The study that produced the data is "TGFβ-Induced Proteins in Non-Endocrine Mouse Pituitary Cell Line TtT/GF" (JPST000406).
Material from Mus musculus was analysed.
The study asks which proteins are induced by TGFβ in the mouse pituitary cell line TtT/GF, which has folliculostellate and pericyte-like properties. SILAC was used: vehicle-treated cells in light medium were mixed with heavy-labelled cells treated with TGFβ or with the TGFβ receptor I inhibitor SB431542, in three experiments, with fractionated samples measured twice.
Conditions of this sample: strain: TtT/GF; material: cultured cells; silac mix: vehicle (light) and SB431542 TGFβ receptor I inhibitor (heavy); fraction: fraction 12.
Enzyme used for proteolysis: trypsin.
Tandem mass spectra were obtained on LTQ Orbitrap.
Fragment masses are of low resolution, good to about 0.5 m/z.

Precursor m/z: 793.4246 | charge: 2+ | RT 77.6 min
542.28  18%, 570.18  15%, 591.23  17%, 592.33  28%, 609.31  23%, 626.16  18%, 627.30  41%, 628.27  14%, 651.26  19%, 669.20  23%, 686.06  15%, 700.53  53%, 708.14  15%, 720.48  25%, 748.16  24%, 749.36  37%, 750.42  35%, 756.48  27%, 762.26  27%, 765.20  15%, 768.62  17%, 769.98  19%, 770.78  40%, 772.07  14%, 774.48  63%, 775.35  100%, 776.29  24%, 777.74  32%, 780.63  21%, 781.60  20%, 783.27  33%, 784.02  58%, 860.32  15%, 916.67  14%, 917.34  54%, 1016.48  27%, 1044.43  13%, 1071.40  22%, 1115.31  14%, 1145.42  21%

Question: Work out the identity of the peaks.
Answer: 542.28: y5, 700.53: y7 +GT, 860.32: y8 +C[+57.0215], 917.34: y9 +G, 1016.48: y10 +V, 1145.42: y11 +E, 570.18: b5, 669.20: b6 +V, 1044.43: b10, 626.16: y6-NH3, 651.26: b6-H2O, 784.02: prec-H2O++

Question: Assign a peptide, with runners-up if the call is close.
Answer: LTLLEVGC[+57.0215]GTGANFK[+6.0201], probability 99%

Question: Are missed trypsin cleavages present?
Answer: No site was missed.

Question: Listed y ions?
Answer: y5, y7, y8, y9, y10 and y11.

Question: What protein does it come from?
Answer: Methyltransferase hypoxia inducible domain containing 1 (Methig1, Q76I26), residues 72 to 86; it is shared, with other genes numbering 3.